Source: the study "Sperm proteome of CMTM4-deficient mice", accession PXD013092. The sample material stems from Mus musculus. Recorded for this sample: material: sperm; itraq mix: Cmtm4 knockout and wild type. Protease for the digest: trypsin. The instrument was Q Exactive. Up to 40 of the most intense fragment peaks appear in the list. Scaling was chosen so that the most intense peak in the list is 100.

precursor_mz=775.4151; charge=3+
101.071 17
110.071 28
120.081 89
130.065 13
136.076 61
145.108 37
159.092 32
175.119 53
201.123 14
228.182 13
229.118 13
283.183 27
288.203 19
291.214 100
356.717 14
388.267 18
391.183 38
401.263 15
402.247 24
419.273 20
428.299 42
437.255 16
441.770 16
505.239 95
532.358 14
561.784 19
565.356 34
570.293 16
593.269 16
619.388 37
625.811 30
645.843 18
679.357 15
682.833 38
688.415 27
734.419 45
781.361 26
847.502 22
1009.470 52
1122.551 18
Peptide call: [iTRAQ4plex]-SYRDDIDLQNLIDSLQK[iTRAQ4plex] - very strong
Elemental formula: C95[13C]6H166N26[15N]2O34
Calculated mass: 2323.2263 Da
Mass error: -1.2 ppm
Explained intensity: 59%
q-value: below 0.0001
Source protein: Tetraspanin-14 (Tspan14, Q8QZY6)
Protein positions: 133-149
Residues whose order the peaks leave open: S1-D5, I6-D7
Assigned peaks: 101.071: Q immonium; 136.076: Y immonium; 145.108: whole tag; 201.123: int. SL; 229.118: int. DI; 291.214: y1; 391.183: b5^2; 401.263: y2-18; 402.247: y2-17; 419.273: y2; 505.239: b7^2; 532.358: y3; 561.784: b8^2; 619.388: y4; 625.811: b9^2; 682.833: b10^2; 734.419: y5; 781.361: b5; 847.502: y6; 1009.470: b7; 1122.551: b8